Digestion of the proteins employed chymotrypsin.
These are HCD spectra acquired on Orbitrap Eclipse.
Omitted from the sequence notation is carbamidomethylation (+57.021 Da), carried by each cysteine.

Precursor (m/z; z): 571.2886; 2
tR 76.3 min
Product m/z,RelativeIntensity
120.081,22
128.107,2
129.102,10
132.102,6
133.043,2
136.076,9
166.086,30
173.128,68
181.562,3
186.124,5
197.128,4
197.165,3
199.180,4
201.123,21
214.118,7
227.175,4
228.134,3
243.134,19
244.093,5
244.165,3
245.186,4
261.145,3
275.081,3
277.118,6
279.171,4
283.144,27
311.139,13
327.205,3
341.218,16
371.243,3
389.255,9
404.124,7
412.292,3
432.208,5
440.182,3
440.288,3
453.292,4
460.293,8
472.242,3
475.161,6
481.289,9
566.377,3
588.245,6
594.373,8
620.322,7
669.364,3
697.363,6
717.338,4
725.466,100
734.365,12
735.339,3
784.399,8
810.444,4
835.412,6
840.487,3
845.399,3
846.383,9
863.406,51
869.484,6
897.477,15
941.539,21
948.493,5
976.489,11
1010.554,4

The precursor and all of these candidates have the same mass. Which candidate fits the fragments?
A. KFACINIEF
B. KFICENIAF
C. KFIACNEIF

C, KFIACNEIF. The b and y ion matches total 4 for A, 3 for B and 9 for C.

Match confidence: very high
Identified fragments:
m/z 120.081: immonium F
m/z 133.043: immonium C(cam)
m/z 166.086: y1
m/z 279.171: y2
m/z 371.243: b3-H2O
m/z 389.255: b3
m/z 404.124: int. CNE
m/z 432.208: b7++
m/z 460.293: b4
m/z 475.161: int. ACNE
m/z 620.322: b5
m/z 717.338: b6-NH3
m/z 734.365: b6
m/z 835.412: a7
m/z 845.399: b7-H2O
m/z 846.383: b7-NH3
m/z 863.406: b7
m/z 948.493: a8
m/z 976.489: b8